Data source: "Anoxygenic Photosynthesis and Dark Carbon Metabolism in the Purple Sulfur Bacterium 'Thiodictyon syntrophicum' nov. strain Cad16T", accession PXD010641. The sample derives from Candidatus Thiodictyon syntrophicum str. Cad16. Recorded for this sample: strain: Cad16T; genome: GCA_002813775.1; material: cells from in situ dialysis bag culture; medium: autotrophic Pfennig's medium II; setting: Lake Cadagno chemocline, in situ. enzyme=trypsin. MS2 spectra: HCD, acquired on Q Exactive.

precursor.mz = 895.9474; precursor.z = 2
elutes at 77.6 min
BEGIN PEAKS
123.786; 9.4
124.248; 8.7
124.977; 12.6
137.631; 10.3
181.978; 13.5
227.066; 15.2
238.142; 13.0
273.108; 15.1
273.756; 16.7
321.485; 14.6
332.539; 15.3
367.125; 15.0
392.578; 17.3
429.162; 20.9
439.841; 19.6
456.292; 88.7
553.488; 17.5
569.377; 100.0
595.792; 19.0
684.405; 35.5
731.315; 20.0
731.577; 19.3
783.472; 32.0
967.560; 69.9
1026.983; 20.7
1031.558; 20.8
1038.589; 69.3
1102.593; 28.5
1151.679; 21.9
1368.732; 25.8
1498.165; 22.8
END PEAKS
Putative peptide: EDTTELATM[Oxidation]VDLPAIR, probability 90%
Molecular formula: C75H127N19O29S
Theoretical neutral mass: 1789.8768 Da
Error: +1.9 ppm
Share of listed intensity explained: 61%
Backbone bonds with an ion: 6 of 15
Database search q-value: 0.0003
Stretches of unproven order: E1-L6, T8-M9, P13-R16
Fragment annotation:
y(5) 569.377
y(4) 456.292
y(9)-CH4SO 967.560
y(10)-CH4SO 1038.589
y(6) 684.405
y(7) 783.472
y(10) 1102.593
y(11)-CH4SO 1151.679
b(4)-H2O 429.162
y(9) 1031.558
b(2)-H2O 227.066